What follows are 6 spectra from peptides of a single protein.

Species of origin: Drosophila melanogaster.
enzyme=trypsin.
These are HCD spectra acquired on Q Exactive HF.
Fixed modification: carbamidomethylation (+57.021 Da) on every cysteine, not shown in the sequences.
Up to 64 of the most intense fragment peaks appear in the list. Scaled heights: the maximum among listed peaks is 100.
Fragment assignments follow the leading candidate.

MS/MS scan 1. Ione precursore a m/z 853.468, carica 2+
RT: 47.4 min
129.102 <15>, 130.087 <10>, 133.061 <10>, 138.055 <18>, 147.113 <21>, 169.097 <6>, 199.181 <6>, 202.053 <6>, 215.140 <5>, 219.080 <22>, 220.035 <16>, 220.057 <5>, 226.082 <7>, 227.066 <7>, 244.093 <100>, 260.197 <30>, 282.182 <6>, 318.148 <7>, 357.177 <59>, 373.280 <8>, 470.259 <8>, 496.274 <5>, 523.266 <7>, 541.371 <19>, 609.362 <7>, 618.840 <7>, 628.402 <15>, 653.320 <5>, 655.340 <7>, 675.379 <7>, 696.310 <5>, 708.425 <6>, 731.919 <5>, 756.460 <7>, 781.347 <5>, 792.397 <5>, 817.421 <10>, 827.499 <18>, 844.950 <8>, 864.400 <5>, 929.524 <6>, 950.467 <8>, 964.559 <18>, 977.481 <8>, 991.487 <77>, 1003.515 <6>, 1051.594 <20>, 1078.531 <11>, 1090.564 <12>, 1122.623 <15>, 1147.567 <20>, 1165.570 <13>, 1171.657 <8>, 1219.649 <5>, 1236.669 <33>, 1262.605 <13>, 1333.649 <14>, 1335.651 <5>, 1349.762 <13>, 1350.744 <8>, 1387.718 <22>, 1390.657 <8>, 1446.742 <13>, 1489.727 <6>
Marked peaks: {"147.11": "y1 +K", "260.20": "y2 +L", "373.28": "y3 +I", "541.37": "y5 +PA", "628.40": "y6 +S", "756.46": "y7 +Q", "827.50": "y8 +A", "964.56": "y9 +H", "1051.59": "y10 +S", "1122.62": "y11 +A", "1236.67": "y12 +N", "618.84": "y12 2+", "1349.76": "y13 +I", "675.38": "y13 2+", "731.92": "y14 2+ +L", "244.09": "b2 +DQ", "357.18": "b3 +L", "470.26": "b4 +I", "655.34": "b6 +NA", "950.47": "b9 +SHA", "1078.53": "b10 +Q", "1165.57": "b11 +S", "1262.61": "b12 +P", "1333.65": "b13 +A", "1446.74": "b14 +I", "129.10": "y1-H2O", "130.09": "y1-NH3", "1219.65": "y12-NH3", "226.08": "b2-H2O", "227.07": "b2-NH3", "844.95": "parent-NH3 2+", "169.10": "int PA", "282.18": "int PAI"}
Peptide: DQLINASHAQSPAILK 99%
Looks chimeric with: AM(+15.99)VQDGVPIEEAYNR [z=2] - b2 219.08, b3 318.15, y4 523.27, y6 781.35, y8 991.49, y10 1147.57, y12 1390.66, y13 1489.73

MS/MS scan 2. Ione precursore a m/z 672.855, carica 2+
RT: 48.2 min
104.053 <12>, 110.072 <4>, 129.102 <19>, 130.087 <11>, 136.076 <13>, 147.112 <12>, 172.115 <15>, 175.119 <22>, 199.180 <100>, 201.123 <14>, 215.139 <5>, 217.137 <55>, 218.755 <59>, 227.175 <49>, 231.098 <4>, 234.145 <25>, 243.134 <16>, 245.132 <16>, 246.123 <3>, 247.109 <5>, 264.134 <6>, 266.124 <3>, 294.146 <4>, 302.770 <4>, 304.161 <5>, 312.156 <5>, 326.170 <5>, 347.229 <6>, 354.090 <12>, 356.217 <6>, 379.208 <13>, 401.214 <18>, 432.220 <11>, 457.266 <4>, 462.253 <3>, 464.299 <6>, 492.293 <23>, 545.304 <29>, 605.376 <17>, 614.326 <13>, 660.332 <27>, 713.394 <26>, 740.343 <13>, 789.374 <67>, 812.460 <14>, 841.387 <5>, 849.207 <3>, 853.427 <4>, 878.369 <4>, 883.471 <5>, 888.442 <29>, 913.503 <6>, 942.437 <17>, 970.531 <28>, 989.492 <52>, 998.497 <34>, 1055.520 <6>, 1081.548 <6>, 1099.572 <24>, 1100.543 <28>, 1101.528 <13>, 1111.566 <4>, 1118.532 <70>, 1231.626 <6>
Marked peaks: {"175.12": "y1 +R", "304.16": "y2 +E", "432.22": "y3 +Q", "545.30": "y4 +I", "660.33": "y5 +D", "789.37": "y6 +E", "888.44": "y7 +V", "989.49": "y8 +T", "1118.53": "y9 +E", "1231.63": "y10 +L", "227.18": "b2 +IL", "356.22": "b3 +E", "457.27": "b4 +T", "199.18": "a2", "201.12": "int TV", "215.14": "int LE-CO", "231.10": "int ET", "243.13": "int LE"}
Peptide: ILETVEDIQER 99%
Looks chimeric with: QYITTYECLR [z=2] - y5 740.34, y6 841.39, y7 942.44, y8 1055.52

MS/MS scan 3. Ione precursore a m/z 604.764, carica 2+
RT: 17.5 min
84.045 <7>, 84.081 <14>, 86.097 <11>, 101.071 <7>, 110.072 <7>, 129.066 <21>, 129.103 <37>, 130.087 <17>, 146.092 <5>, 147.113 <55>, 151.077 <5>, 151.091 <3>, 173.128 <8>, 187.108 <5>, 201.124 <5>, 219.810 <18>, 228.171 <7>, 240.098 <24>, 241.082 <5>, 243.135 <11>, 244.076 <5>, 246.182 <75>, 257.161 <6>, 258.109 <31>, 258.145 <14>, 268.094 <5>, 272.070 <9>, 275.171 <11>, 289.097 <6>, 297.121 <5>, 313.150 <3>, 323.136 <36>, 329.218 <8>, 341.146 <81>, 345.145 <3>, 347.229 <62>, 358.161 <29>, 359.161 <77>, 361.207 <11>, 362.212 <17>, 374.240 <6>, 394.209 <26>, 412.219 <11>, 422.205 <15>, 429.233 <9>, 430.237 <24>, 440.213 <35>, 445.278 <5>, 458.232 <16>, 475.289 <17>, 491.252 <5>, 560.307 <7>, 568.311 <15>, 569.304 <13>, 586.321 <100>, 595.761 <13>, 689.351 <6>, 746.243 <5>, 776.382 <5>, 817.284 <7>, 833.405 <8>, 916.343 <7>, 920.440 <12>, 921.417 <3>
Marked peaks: {"147.11": "y1 +K", "275.17": "y2 +Q", "374.24": "y3 +V", "445.28": "y4 +A", "560.31": "y5 +D", "689.35": "y6 +E", "776.38": "y7 +S", "833.41": "y8 +G", "920.44": "y9 +S", "289.10": "b2 +QC", "129.10": "y1-H2O", "130.09": "y1-NH3", "257.16": "y2-H2O", "258.15": "y2-NH3", "272.07": "b2-NH3", "746.24": "b7-H2O", "817.28": "b8-H2O", "916.34": "b9-H2O", "101.07": "a1", "595.76": "parent-H2O 2+", "84.05": "Imm-E-H2O", "84.08": "Imm-K-NH3"}
Peptide: QCSGSEDAVQK 99%

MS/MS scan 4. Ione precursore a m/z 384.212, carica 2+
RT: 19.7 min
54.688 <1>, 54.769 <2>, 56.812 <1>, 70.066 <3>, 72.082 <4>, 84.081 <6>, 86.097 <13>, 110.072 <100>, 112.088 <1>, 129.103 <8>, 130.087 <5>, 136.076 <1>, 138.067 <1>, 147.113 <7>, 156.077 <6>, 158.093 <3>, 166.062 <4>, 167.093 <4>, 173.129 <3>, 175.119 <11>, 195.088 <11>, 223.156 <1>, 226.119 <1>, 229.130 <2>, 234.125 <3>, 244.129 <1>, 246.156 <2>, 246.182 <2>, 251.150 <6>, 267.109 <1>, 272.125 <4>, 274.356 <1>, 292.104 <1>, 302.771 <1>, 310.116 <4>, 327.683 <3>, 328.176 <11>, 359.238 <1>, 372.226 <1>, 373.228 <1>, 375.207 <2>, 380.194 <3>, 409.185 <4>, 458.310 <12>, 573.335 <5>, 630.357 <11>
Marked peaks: {"175.12": "y1 +R", "246.16": "y2 +A", "359.24": "y3 +I", "458.31": "y4 +V", "573.34": "y5 +D", "630.36": "y6 +G", "195.09": "b2 +HG", "310.12": "b3 +D", "409.19": "b4 +V", "158.09": "y1-NH3", "229.13": "y2-NH3", "292.10": "b3-H2O", "167.09": "a2", "375.21": "parent-H2O 2+", "272.13": "int GDV", "72.08": "Imm-V", "86.10": "Imm-L/I", "110.07": "Imm-H", "112.09": "Imm-R-NH3"}
Peptide: HGDVIAR 99%

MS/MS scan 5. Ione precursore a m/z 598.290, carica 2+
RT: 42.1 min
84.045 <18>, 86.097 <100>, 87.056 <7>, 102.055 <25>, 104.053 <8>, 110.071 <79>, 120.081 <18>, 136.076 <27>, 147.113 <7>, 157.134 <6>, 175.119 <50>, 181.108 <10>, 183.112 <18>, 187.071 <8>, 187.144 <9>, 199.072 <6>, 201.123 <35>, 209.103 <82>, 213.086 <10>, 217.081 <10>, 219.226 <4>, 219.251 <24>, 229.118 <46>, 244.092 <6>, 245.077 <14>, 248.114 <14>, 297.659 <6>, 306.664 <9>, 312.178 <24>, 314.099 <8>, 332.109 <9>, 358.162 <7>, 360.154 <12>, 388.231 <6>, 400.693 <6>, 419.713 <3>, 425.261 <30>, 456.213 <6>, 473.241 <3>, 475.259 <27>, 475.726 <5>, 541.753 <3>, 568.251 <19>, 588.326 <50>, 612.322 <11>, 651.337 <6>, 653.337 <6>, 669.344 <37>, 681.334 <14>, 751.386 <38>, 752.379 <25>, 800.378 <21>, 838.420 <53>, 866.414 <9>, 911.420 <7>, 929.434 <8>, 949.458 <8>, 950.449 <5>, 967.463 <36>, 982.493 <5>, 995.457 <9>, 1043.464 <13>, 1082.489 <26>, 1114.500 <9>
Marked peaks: {"175.12": "y1 +R", "312.18": "y2 +H", "425.26": "y3 +L", "588.33": "y4 +Y", "751.39": "y5 +Y", "838.42": "y6 +S", "419.71": "y6 2+", "967.46": "y7 +E", "1082.49": "y8 +D", "541.75": "y8 2+", "229.12": "b2 +LD", "358.16": "b3 +E", "949.46": "y7-H2O", "475.73": "y7-NH3 2+", "201.12": "a2", "199.07": "int ES-H2O", "217.08": "int ES", "245.08": "int DE", "314.10": "int DES-H2O", "332.11": "int DES", "84.05": "Imm-E-H2O", "86.10": "Imm-L/I", "102.06": "Imm-E", "110.07": "Imm-H", "136.08": "Imm-Y"}
Peptide: LDESYYLHR 99%

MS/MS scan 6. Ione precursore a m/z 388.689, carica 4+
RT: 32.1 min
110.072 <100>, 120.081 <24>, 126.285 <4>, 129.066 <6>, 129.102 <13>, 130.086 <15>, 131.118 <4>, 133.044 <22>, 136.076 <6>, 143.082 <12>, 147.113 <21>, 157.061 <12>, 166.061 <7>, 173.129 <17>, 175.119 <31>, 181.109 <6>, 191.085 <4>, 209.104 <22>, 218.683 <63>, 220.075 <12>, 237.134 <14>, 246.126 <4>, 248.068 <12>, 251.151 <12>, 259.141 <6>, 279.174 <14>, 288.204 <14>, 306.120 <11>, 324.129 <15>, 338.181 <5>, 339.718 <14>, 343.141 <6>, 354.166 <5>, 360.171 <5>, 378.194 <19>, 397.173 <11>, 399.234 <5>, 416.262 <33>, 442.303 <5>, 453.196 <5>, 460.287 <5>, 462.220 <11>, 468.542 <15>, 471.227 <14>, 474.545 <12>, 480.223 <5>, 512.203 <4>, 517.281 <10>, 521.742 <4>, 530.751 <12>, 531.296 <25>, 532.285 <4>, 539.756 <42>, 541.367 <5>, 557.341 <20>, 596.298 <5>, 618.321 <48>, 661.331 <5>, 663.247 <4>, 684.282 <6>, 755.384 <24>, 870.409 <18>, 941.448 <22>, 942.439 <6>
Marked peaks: {"175.12": "y1 +R", "288.20": "y2 +I", "416.26": "y3 +Q", "618.32": "y5 +SD", "755.38": "y6 +H", "378.19": "y6 2+", "870.41": "y7 +D", "941.45": "y8 +A", "471.23": "y8 2+", "539.76": "y9 2+ +H", "360.17": "y9 3+", "596.30": "y10 2+ +I", "480.22": "y12 3+ +CS", "399.23": "y3-NH3", "462.22": "y8-H2O 2+", "530.75": "y9-H2O 2+", "343.14": "b3-H2O", "246.13": "a2", "181.11": "int HA-CO", "209.10": "int HA", "220.08": "int CS-CO", "248.07": "int CS", "251.15": "int IH", "324.13": "int HAD", "338.18": "int SIH", "110.07": "Imm-H", "133.04": "Imm-C(cam)"}
Peptide: LCSIHADHSDQIR 99%

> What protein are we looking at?
Spectrin alpha chain (alpha-Spec, P13395).